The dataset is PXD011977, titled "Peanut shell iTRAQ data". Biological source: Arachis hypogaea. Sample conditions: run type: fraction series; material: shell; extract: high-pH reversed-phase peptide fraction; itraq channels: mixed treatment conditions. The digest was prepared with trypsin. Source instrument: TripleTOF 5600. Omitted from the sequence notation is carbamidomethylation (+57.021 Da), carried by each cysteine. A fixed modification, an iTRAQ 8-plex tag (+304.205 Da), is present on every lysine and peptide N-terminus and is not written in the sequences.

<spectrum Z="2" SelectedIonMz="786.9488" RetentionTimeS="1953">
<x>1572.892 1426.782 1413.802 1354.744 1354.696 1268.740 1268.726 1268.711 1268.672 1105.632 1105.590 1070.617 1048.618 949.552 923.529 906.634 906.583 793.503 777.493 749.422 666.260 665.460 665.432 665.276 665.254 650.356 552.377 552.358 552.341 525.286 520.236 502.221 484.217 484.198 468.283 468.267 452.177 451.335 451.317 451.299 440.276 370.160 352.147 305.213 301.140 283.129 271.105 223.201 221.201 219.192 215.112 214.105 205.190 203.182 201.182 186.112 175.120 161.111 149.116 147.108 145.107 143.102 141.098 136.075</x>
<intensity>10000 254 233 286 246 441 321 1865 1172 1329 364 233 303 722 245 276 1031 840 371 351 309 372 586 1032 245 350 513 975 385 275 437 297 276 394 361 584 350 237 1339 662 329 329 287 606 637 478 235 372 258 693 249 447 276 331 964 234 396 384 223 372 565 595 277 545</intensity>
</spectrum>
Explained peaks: Imm-Y at 136.075 | y1 at 175.120 | whole tag at 305.213 | a1 at 440.276 | b1 at 468.283 | y5 at 650.356 | y6 at 749.422 | y8 at 949.552 | y9 at 1048.618 | b7 at 1070.617 | y10 at 1105.632
Candidate sequences: {"YGVSLVFTQVR": "fairly confident"}
Monoisotopic mass: 1571.8978 Da